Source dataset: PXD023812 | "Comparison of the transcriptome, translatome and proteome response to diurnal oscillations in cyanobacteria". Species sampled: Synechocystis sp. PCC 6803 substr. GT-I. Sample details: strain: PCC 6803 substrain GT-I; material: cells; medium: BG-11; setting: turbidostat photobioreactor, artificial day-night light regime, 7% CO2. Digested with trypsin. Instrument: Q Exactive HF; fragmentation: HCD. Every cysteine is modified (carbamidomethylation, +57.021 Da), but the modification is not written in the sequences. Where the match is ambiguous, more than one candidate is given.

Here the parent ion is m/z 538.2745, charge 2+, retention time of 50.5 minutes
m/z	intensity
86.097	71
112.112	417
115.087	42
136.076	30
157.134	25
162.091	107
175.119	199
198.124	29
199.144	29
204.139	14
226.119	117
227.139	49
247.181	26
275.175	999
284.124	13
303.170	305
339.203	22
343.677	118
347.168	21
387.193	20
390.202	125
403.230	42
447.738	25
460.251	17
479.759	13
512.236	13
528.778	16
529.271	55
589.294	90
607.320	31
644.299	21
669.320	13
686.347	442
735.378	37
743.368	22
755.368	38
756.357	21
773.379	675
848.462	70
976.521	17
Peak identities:
ion	m/z
imm L/I	86.097
imm Y	136.076
a1	162.091
y1	175.119
a2	275.175
internal PGE	284.124
b2	303.170
y6++	343.677
y7++	387.193
b3	390.202
y3	403.230
internal PGELD	512.236
p-H2O++	529.271
y5	589.294
y6-NH3	669.320
y6	686.347
y7-H2O	755.368
y7-NH3	756.357
y7	773.379
Peptide: [+26.0157]-YLSPGELDR, 0.85
Calculated mass: 1074.5346 Da
Precursor mass error: -0.1 ppm
Protein: Allophycocyanin alpha chain (apcA, Q01951)
Residues: 17-25
Taxon: Synechocystis sp.
Measured neutral mass: 1074.534 Da
Residues whose order the peaks leave open: Y1-L2, G5-E6, L7-D8